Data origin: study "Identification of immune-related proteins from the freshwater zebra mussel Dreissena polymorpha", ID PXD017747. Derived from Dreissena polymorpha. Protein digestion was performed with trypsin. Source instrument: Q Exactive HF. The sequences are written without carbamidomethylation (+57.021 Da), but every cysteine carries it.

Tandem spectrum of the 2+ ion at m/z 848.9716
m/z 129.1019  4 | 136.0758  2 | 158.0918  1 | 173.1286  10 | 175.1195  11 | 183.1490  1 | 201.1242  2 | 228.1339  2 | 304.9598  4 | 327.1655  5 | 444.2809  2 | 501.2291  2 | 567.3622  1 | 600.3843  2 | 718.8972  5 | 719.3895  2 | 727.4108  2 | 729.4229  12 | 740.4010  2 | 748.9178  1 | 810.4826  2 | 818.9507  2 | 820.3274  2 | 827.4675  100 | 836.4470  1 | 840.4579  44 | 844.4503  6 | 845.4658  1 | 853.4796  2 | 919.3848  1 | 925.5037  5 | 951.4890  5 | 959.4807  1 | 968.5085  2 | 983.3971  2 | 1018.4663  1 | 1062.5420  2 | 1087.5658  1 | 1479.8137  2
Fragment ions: y1 +R at 175.1195; y5 at 600.3843; y6 +E at 729.4229; y7 +D at 844.4503; y8 +D at 959.4807; y12^2 at 748.9178; b2 +SI at 201.1242; b5 +PIR at 567.3622; b7 +K(+43.01)D at 853.4796; b8 +D at 968.5085; y1-NH3 at 158.0918; y12-NH3 at 1479.8137; y12-NH3^2 at 740.4010; b7-NH3 at 836.4470; b8-NH3 at 951.4890; a2 at 173.1286; prec-NH3^2 at 840.4579; internal VQ at 228.1339
Candidates, best first: {"SIPIRK(+43.01)DDEVQVVR": "likely"}
Precursor neutral mass: 1695.929 Da